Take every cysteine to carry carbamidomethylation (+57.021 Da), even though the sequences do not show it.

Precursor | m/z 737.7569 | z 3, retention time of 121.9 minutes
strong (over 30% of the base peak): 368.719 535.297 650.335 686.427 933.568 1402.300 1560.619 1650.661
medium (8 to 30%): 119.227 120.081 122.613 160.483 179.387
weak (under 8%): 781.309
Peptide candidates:
#1 M[Oxidation]NILVIGANGGVGSLLVQQLAK 0.60
#2 something unlisted 0.40
Observed mass: 2210.249 Da
Assignments:
mz,ion
686.427,y6

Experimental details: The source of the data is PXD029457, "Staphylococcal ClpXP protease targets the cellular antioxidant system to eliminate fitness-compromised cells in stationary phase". The sample is from Staphylococcus aureus. Proteolysis: trypsin. For these measurements the instrument was Orbitrap Fusion Lumos.